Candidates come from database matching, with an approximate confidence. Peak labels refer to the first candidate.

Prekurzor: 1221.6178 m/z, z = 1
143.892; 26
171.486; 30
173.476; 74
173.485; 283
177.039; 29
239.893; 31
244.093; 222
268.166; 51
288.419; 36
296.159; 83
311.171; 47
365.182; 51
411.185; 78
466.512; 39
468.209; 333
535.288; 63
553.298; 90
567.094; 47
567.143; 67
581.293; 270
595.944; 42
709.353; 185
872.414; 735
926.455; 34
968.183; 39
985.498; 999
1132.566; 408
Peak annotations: {"ADG internal": 244.093, "a3": 268.166, "b3": 296.159, "b4": 411.185, "b5": 468.209, "a6": 553.298, "b6": 581.293, "b7": 709.353, "b8": 872.414, "y8": 926.455, "b9": 985.498, "b10": 1132.566}
Likeliest peptide: [Gln->pyro-Glu]-QLADGLQYIFA
Probability: 99%
Precursor error: +2.3 ppm
Share of listed intensity explained: 79%
Backbone bonds with an ion: 8 of 10
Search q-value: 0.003
Protein: Pre-mRNA-processing-splicing factor 8 (PRPF8, Q6P2Q9)
Protein's organism: Homo sapiens
Order not shown by the fragments: Q1-A3

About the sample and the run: Sample: Homo sapiens. Sample conditions: run type: fraction series; strain: SK-N-MC expressing HLA-A*02:01; material: cells; health: Ewing sarcoma; treatment: interferon gamma; dose: 100 IU/mL; time: 24 h; extract: HLA class I peptides (bb7.2 immunoprecipitation); fraction: 7. Which protease was used? None; the peptides were measured undigested. MS instrument: Orbitrap Fusion | fragmentation: HCD.